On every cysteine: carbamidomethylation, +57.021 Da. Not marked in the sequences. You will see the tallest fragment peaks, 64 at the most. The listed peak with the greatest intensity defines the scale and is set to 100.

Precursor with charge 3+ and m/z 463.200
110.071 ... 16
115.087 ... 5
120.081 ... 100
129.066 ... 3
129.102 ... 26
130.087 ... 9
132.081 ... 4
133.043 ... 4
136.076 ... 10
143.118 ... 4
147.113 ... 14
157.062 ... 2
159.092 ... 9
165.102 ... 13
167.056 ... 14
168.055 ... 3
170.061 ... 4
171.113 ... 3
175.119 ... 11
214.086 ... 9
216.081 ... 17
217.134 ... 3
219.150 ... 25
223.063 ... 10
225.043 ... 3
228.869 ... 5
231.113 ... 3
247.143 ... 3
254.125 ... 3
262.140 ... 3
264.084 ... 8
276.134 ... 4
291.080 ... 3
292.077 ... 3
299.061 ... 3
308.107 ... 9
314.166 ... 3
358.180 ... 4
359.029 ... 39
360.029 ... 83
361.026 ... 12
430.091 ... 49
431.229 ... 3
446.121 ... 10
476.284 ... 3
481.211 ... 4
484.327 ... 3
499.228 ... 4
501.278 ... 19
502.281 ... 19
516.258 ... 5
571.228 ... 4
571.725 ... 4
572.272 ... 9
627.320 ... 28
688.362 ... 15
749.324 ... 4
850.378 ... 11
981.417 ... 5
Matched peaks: 120.081 imm F, 129.102 y1-H2O+, 130.087 y1-NH3+, 133.043 imm C(cam), 147.113 y1+, 219.150 a2+, 247.143 b2+, 262.140 y2+, 571.228 y9++, 571.725 y9++ isotope, 749.324 y6+, 850.378 y7+, 981.417 y8+
ID: VFCMTDDKEDK, 99%
PTMs: only the fixed ones | Elemental formula: C57H90N14O22S2 | Calculated monoisotopic mass: 1386.5796 Da | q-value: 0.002 | Protein's organism: Caenorhabditis elegans | Neutral mass: 1386.578 Da

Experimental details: The analysed material came from Caenorhabditis elegans. Sample details: material: whole animals, neuronal proteins labelled by TurboID; genotype: pan-neuronal pkc-1(A160E) gain of function; pan-neuronal TurboID; time: young adult; extract: streptavidin-enriched proteins, total peptides. Proteins were digested with trypsin. The mass spectrometer used was Q Exactive HF, with HCD as the fragmentation method.